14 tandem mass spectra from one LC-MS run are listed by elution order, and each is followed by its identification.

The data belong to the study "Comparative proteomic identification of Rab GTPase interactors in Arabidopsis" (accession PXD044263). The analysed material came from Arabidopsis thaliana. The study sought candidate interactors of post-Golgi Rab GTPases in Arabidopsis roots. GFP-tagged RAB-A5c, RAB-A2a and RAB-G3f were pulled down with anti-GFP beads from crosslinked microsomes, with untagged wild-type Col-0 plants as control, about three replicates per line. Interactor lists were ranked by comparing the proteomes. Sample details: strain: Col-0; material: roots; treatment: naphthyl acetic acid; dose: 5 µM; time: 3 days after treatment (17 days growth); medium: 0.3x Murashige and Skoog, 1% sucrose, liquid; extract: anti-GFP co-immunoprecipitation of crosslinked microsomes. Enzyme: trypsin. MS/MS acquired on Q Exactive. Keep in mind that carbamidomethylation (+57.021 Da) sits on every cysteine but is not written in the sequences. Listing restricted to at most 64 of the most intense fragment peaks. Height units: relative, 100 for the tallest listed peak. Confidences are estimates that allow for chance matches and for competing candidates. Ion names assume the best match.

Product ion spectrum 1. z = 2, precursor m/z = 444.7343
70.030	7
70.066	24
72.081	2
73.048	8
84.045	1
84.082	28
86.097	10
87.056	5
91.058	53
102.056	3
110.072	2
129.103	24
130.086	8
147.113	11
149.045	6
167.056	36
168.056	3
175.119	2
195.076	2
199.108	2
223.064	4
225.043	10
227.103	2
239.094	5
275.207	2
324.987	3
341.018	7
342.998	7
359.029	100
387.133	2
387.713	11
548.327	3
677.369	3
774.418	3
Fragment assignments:
mz,ion
147.113,y1
275.207,y2
548.327,y4
677.369,y5
774.418,y6
387.713,y6++
129.103,y1-H2O
130.086,y1-NH3
195.076,b2-NH3
87.056,a1
387.133,internal PEC
70.066,Imm-P
84.045,Imm-E-H2O
84.082,Imm-K-NH3
86.097,Imm-L/I
102.056,Imm-E
Candidate sequences:
  NPECLKK: 0.99
Formula: C37H65N11O12S | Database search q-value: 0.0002 | Residues whose order the peaks leave open: C4-L5

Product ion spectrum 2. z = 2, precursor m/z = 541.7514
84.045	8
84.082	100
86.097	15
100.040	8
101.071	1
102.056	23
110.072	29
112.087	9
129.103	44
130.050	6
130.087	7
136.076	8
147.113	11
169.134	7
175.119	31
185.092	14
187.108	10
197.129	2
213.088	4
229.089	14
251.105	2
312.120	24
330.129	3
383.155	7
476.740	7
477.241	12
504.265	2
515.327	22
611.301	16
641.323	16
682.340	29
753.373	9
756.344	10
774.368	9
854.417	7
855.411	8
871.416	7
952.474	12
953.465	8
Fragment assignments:
mz,ion
175.119,y1
611.301,y5
682.340,y6
753.373,y7
854.417,y8
100.040,b1
330.129,b3
312.120,b3-H2O
383.155,b4-H2O
84.045,Imm-E-H2O
102.056,Imm-E
110.072,Imm-H
112.087,Imm-R-NH3
Candidate sequences:
  [+42.0106]-GETAAANNHR: 0.99
Formula: C42H67N17O17 | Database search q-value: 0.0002 | Residues whose order the peaks leave open: A6-H9

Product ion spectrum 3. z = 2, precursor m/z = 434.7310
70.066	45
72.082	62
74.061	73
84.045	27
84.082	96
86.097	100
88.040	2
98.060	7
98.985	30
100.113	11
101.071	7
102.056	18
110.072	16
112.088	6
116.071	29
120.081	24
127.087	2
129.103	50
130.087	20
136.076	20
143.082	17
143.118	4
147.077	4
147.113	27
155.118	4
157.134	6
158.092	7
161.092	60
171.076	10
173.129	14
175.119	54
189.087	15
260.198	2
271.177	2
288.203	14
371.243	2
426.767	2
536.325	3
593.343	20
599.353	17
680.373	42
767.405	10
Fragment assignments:
mz,ion
175.119,y1
288.203,y2
536.325,y4
593.343,y5
680.373,y6
767.405,y7
189.087,b2
158.092,y1-NH3
271.177,y2-NH3
171.076,b2-H2O
74.061,a1
161.092,a2
86.097,Imm-L/I
112.088,Imm-R-NH3
120.081,Imm-F
Candidate sequences:
  TSSGTFLR: 0.98
Formula: C37H61N11O13 | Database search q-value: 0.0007 | Residues whose order the peaks leave open: T5-F6

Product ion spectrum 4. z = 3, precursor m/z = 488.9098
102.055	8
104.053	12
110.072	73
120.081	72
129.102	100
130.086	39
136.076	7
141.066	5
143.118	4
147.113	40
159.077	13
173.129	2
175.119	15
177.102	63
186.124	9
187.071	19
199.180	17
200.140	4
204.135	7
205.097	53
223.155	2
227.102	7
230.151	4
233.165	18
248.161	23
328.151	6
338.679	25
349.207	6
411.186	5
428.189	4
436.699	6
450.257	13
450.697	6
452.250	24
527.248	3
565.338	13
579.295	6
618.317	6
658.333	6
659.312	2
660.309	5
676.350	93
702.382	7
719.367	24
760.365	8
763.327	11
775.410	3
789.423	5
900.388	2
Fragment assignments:
mz,ion
147.113,y1
248.161,y2
452.250,y4
565.338,y5
789.423,y7
186.124,b2
763.327,b7
900.388,b8
450.697,b8++
129.102,y1-H2O
130.086,y1-NH3
230.151,y2-H2O
527.248,b5-H2O
102.055,Imm-E
104.053,Imm-M
110.072,Imm-H
120.081,Imm-F
Candidate sequences:
  KGEETMSHIGFTK: 0.99
Formula: C63H101N17O21S | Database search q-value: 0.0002 | Residues whose order the peaks leave open: K1-G2, E3-M6, G10-F11

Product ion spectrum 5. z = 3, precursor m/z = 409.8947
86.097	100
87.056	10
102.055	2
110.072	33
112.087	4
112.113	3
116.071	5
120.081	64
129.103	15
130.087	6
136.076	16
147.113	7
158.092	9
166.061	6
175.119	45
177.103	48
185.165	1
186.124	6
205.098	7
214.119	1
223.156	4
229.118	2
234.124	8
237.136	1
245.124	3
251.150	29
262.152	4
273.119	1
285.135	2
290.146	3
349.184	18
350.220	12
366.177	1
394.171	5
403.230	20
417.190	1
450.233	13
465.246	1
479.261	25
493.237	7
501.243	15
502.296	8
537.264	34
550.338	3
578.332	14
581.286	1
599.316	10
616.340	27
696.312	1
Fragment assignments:
mz,ion
175.119,y1
262.152,y2
349.184,y3
450.233,y4
537.264,y5
251.150,b2
350.220,b3
479.261,b4
578.332,b5
158.092,y1-NH3
245.124,y2-NH3
223.156,a2
550.338,a5
229.118,internal VE
237.136,internal HV
366.177,internal HVE
465.246,internal HVEV
86.097,Imm-L/I
102.055,Imm-E
110.072,Imm-H
112.087,Imm-R-NH3
Candidate sequences:
  LHVEVLSTSSR: 0.99
Formula: C52H90N16O18 | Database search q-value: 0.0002 | Residues whose order the peaks leave open: L1-H2

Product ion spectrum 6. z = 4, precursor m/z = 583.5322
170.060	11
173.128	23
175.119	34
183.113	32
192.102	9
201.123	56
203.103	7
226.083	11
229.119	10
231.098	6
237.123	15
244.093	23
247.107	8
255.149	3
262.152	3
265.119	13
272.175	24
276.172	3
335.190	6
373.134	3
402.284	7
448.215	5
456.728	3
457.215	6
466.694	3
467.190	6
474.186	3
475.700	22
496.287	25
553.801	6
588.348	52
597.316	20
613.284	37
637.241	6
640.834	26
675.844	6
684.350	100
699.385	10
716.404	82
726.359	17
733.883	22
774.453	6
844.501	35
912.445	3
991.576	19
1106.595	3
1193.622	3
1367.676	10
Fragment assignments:
mz,ion
175.119,y1
402.284,y3
588.348,y5
716.404,y6
844.501,y7
991.576,y8
496.287,y8++
1106.595,y9
553.801,y9++
1193.622,y10
597.316,y10++
640.834,y11++
684.350,y12++
733.883,y13++
229.119,b2
699.385,y6-NH3
201.123,a2
203.103,internal TE-CO
226.083,internal EN-H2O
231.098,internal TE
237.123,internal YT-CO
244.093,internal EN
247.107,internal YT-H2O
265.119,internal YT
276.172,internal FK
373.134,internal ENE
474.186,internal TENE
Candidate sequences:
  EVYTENEVSSSDFKQGEVKR: 0.99
Formula: C99H155N27O38 | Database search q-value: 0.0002 | Residues whose order the peaks leave open: E1-V2, Y3-E7, G16-E17, V18-K19

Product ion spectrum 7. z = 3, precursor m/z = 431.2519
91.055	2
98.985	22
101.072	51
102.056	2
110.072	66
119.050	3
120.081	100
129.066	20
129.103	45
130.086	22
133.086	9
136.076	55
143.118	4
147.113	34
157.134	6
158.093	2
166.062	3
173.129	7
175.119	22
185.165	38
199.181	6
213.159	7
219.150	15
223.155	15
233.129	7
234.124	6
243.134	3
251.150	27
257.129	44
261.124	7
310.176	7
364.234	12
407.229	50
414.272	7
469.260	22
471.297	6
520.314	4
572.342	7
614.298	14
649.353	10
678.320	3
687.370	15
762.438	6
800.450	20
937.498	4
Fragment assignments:
mz,ion
147.113,y1
414.272,y4
471.297,y5
572.342,y6
687.370,y7
800.450,y8
469.260,y9++
129.066,b2
129.103,y1-H2O
130.086,y1-NH3
101.072,a2
364.234,internal ILH
110.072,Imm-H
Candidate sequences:
  GAILHIDTGPGLK: 0.99
Formula: C58H98N16O17 | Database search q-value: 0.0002 | Residues whose order the peaks leave open: G1-A2, P10-L12

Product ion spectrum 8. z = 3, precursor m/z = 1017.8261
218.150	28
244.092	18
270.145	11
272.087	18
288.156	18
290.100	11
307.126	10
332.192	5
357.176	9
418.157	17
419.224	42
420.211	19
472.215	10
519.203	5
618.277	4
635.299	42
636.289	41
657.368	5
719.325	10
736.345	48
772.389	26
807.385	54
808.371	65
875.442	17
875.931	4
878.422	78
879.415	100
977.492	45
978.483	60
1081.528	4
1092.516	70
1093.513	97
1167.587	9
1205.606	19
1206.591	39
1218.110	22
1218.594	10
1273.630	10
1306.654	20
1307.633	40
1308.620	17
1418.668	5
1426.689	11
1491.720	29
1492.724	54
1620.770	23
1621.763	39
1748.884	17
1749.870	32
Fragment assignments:
mz,ion
218.150,y2
332.192,y3
419.224,y4
635.299,y6
736.345,y7
807.385,y8
878.422,y9
977.492,y10
1092.516,y11
1205.606,y12
1306.654,y13
1491.720,y15
1620.770,y16
1748.884,y17
288.156,b3
618.277,b6
719.325,b7
270.145,b3-H2O
357.176,b4-H2O
1308.620,b26-NH3++
244.092,internal DQ
272.087,internal SSD-H2O
290.100,internal SSD
418.157,internal SSDQ
1621.763,y16 M+1
Candidate sequences:
  SISSDQTTANANIKEGQTIDVAATSESNAK: 0.99
Formula: C123H207N37O53 | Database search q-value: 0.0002 | Residues whose order the peaks leave open: S1-S3, S4-Q6, T8-I13, G16-Q17, S25-E26, A29-K30

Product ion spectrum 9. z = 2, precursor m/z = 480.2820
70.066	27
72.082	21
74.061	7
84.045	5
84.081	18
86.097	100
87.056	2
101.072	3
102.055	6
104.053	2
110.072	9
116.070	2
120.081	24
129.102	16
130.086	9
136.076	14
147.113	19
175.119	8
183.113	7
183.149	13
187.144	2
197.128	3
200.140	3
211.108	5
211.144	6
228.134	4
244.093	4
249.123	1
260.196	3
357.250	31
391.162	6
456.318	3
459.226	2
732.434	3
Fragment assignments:
mz,ion
147.113,y1
260.196,y2
357.250,y3
456.318,y4
732.434,y6
228.134,b2
129.102,y1-H2O
130.086,y1-NH3
211.108,b2-NH3
200.140,a2
183.149,internal PI-CO
197.128,internal VP
211.144,internal PI
244.093,internal NE
391.162,internal NEF
70.066,Imm-P
72.082,Imm-V
84.045,Imm-E-H2O
84.081,Imm-K-NH3
86.097,Imm-L/I
87.056,Imm-N
102.055,Imm-E
120.081,Imm-F
Candidate sequences:
  LNEFVPIK: 0.99
Formula: C46H74N10O12 | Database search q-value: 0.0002 | Residues whose order the peaks leave open: L1-N2, E3-F4

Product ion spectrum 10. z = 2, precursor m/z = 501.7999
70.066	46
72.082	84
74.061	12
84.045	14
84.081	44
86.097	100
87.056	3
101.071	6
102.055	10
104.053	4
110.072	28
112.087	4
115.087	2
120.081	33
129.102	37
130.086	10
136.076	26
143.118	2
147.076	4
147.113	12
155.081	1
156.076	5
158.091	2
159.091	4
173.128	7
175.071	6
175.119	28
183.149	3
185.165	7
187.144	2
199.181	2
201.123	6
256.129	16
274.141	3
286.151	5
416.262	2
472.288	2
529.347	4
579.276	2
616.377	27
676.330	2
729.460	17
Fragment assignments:
mz,ion
175.119,y1
416.262,y3
529.347,y4
616.377,y5
729.460,y6
175.071,b2
274.141,b3
158.091,y1-NH3
286.151,y2-NH3
256.129,b3-H2O
147.076,a2
173.128,internal IS-CO
201.123,internal IS
72.082,Imm-V
84.045,Imm-Q-NH3
86.097,Imm-L/I
101.071,Imm-Q
112.087,Imm-R-NH3
Candidate sequences:
  SSVISLIQR: 0.99
Formula: C43H79N13O14 | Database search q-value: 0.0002 | Residues whose order the peaks leave open: I7-Q8

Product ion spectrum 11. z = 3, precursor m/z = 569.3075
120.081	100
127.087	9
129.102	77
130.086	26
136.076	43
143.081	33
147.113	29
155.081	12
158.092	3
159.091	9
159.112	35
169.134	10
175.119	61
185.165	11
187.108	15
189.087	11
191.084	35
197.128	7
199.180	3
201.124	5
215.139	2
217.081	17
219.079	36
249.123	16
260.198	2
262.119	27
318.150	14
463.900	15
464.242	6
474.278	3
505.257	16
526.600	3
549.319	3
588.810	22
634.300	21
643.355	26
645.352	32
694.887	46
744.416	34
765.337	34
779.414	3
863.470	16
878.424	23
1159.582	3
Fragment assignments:
mz,ion
175.119,y1
549.319,y5
474.278,y8++
588.810,y11++
645.352,y12++
694.887,y13++
744.416,y14++
219.079,b2
318.150,b3
158.092,y1-NH3
1159.582,y11-NH3
191.084,a2
120.081,Imm-F
Candidate sequences:
  SMVVIGGDREIGFVAR: 0.90
Formula: C74H124N22O22S | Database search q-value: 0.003 | Residues whose order the peaks leave open: S1-M2, G6-D8, R9-I11, G12-A15

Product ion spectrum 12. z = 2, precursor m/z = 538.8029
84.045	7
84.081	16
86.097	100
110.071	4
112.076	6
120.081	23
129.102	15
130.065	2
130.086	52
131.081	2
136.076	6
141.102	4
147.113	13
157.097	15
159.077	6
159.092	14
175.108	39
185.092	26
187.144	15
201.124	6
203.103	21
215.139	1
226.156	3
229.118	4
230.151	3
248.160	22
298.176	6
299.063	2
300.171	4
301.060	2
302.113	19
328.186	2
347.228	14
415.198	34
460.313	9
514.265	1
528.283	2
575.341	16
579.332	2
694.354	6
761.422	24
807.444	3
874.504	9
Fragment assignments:
mz,ion
147.113,y1
248.160,y2
347.228,y3
460.313,y4
575.341,y5
761.422,y6
874.504,y7
203.103,b2
129.102,y1-H2O
130.086,y1-NH3
230.151,y2-H2O
185.092,b2-H2O
298.176,b3-H2O
175.108,a2
187.144,internal TL-CO
201.124,internal VT
215.139,internal TL
229.118,internal DI
300.171,internal LW
302.113,internal WD
328.186,internal DIV
415.198,internal LWD
514.265,internal WDIV
528.283,internal LWDI
84.081,Imm-K-NH3
86.097,Imm-L/I
159.092,Imm-W
Candidate sequences:
  TTLWDIVTK: 0.99
Formula: C50H81N11O15 | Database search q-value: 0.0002 | Residues whose order the peaks leave open: none

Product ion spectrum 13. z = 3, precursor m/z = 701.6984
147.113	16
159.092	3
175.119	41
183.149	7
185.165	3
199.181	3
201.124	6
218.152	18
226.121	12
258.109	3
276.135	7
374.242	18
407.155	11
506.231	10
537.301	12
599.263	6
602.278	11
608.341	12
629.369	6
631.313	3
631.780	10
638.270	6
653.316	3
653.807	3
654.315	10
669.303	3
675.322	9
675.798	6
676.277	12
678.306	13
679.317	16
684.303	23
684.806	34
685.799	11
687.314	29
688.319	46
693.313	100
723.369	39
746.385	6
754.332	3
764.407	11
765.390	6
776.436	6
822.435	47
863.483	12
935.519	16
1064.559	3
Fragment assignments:
mz,ion
147.113,y1
218.152,y2
374.242,y4
537.301,y5
608.341,y6
723.369,y7
822.435,y8
935.519,y9
1064.559,y10
764.407,b7
201.124,y2-NH3
746.385,b7-H2O
407.155,internal DAYG
Candidate sequences:
  TNKFTTAFQEIVDAYGVAK: 0.99
Formula: C96H147N23O30 | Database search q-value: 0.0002 | Residues whose order the peaks leave open: T1-A7, F8-Q9, G16-V17

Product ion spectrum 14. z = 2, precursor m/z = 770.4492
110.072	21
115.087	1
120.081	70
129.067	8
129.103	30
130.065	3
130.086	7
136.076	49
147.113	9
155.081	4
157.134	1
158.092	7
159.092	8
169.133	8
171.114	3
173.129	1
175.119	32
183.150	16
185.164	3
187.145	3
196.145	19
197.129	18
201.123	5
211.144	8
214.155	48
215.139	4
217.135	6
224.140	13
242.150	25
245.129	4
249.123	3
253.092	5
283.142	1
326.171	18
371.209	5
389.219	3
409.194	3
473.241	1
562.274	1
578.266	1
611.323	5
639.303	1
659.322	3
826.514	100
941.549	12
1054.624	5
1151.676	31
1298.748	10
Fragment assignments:
mz,ion
175.119,y1
826.514,y7
941.549,y8
1054.624,y9
1151.676,y10
1298.748,y11
242.150,b2
389.219,b3
158.092,y1-NH3
224.140,b2-H2O
371.209,b3-H2O
214.155,a2
183.150,internal PL-CO
211.144,internal PL
217.135,internal FP-CO
245.129,internal FP
326.171,internal PLD
473.241,internal FPLD
120.081,Imm-F
Candidate sequences:
  QIFPLDPSQILLR: 0.99
Formula: C72H118N18O19 | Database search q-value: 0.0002 | Residues whose order the peaks leave open: Q1-I2, P7-L12